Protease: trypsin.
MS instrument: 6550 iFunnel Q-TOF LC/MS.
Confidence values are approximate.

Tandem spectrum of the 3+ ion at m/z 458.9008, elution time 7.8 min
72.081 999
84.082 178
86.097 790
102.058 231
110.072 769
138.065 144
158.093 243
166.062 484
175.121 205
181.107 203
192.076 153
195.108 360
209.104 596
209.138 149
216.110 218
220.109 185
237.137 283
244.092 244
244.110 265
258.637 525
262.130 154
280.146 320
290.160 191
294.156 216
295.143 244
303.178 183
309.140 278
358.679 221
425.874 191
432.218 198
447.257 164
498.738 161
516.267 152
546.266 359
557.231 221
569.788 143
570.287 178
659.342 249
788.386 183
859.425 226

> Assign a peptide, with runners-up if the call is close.
- VHAAHAEINEAGR - 0.99

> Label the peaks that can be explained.
72.081 -> imm V | 86.097 -> imm L/I | 110.072 -> imm H | 158.093 -> y1-NH3 | 175.121 -> y1 | 181.107 -> int(HA-CO) | 209.104 -> int(HA) | 209.138 -> a2 | 237.137 -> b2 | 244.092 -> int(NE) | 258.637 -> b5 2+ | 290.160 -> b3-H2O | 294.156 -> b6 2+ | 303.178 -> y3 | 358.679 -> b7 2+ | 432.218 -> y4 | 498.738 -> y9 2+ | 516.267 -> b5 | 546.266 -> y5 | 569.788 -> y11 2+ | 570.287 -> y11 2+ M+1 | 659.342 -> y6 | 788.386 -> y7 | 859.425 -> y8

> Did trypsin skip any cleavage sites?
None were missed.

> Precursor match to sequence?
The mass error is +0.4 ppm, as the calculated m/z is 458.9006.

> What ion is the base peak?
m/z 72.081, ion imm V, the immonium ion of valine.